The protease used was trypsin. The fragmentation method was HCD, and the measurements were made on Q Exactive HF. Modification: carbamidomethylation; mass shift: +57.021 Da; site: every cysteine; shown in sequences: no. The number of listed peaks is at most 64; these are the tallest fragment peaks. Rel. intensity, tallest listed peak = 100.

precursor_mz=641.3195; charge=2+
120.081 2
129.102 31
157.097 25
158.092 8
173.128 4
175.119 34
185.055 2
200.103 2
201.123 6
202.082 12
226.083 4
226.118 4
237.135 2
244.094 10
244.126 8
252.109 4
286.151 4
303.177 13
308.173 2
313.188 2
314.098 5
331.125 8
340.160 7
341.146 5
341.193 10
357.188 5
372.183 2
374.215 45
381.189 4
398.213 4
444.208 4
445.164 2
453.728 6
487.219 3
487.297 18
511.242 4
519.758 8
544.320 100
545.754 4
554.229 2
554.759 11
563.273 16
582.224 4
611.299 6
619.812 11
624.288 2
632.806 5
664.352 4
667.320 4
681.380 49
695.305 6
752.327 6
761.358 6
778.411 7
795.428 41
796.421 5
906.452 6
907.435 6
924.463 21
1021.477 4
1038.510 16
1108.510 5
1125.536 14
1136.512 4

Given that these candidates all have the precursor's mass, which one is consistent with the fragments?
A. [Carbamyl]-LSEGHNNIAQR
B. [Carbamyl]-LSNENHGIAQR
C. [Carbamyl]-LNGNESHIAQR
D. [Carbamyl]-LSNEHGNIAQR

B = [Carbamyl]-LSNENHGIAQR.

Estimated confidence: 90%
Matched peaks:
175.12	y1
303.18	y2
374.22	y3
487.30	y4
544.32	y5
681.38	y6
341.19	y6^2
795.43	y7
398.21	y7^2
924.46	y8
1038.51	y9
519.76	y9^2
1125.54	y10
563.27	y10^2
157.10	b1
244.13	b2
487.22	b4
158.09	y1-NH3
286.15	y2-NH3
357.19	y3-NH3
664.35	y6-NH3
906.45	y8-H2O
907.44	y8-NH3
453.73	y8-H2O^2
1021.48	y9-NH3
511.24	y9-NH3^2
1108.51	y10-NH3
554.76	y10-NH3^2
226.12	b2-H2O
340.16	b3-H2O
341.15	b3-NH3
545.75	b10-NH3^2
129.10	a1
632.81	precursor-NH3^2
200.10	AQ internal
202.08	SN internal
226.08	NE-H2O internal
244.09	NE internal
252.11	NH internal
308.17	HGI internal
313.19	IAQ internal
331.13	SNE internal